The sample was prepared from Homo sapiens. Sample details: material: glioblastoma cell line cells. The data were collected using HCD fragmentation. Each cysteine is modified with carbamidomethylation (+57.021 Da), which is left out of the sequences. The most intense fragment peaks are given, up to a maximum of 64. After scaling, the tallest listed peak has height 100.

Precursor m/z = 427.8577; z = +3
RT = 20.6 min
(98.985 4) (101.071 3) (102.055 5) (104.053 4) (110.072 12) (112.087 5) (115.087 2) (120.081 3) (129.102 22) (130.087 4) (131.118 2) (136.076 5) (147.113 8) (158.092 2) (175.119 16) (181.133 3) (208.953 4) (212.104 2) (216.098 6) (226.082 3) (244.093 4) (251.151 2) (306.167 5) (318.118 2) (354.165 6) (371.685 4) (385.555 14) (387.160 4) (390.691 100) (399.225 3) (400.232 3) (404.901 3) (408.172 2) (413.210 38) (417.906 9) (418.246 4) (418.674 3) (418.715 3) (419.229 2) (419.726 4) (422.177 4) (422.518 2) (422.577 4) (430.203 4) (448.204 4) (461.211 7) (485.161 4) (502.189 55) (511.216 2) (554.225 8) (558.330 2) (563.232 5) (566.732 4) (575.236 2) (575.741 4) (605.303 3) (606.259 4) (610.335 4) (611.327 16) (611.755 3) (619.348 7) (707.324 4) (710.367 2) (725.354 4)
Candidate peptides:
1. RDDDYRGGGDR	high, 99%
Mods: none
Formula: C49H76N20O21
Protein: Eukaryotic translation initiation factor 4B (EIF4B, P23588)
Taxon: Homo sapiens
Observed mass: 1280.551 Da
Order not fixed by the main ion series: Y5-R6, G7-D10
Ions assigned: y1 = 175.119, y5 = 461.211, y7^2+ = 390.691, y8^2+ = 448.204, y10^2+ = 563.232, b3 = 387.160, b4 = 502.189, b10^2+ = 554.225, y1-17 = 158.092, b4-17 = 485.161, prec-17^3+ = 422.177, imm R-17 = 112.087, imm Y = 136.076